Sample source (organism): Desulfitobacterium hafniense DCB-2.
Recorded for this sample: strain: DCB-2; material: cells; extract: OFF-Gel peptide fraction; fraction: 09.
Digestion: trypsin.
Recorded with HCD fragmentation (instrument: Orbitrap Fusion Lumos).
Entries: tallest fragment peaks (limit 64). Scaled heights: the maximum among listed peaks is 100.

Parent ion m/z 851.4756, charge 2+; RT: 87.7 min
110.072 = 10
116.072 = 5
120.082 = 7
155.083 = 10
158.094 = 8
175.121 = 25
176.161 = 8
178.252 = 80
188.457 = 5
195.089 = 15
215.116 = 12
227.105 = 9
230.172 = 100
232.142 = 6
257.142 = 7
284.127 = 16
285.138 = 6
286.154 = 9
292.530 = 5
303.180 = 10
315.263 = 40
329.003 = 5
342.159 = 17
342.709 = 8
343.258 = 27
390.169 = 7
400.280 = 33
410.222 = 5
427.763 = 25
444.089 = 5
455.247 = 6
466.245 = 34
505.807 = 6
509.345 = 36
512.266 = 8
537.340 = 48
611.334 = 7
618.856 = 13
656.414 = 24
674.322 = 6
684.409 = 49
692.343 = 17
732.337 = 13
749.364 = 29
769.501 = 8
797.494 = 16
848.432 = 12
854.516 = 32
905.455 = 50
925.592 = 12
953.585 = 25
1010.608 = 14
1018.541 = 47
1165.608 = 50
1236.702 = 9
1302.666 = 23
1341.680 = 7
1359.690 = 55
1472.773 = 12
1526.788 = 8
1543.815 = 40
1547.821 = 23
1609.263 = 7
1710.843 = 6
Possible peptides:
1. (tmt)-LGHFLGVGPEYAGR: very high
PTMs: a TMT 6/10/11-plex tag on the N-terminus
Chemical formula: C76[13C]4H121N20[15N]O20
Calculated monoisotopic mass: 1700.9201 Da
Precursor error: +9.7 ppm
Bonds covered: 12 of 13
Identified fragments:
175.121,y1
232.142,y2
303.180,y3
466.245,y4
692.343,y6
749.364,y7
848.432,y8
905.455,y9
1018.541,y10
1165.608,y11
1302.666,y12
1359.690,y13
343.258,b1
400.280,b2
537.340,b3
684.409,b4
797.494,b5
854.516,b6
953.585,b7
1010.608,b8
505.807,b8++
1236.702,b10
618.856,b10++
158.094,y1-NH3
215.116,y2-NH3
286.154,y3-NH3
732.337,y7-NH3
1341.680,y13-H2O
315.263,a1
509.345,a3
656.414,a4
769.501,a5
925.592,a7
155.083,int GP
195.089,int GH
227.105,int PE
257.142,int HF-CO
284.127,int GPE
285.138,int HF
342.159,int GHF
390.169,int PEY
455.247,int GHFL
110.072,immonium H
120.082,immonium F
230.172,cleaved tag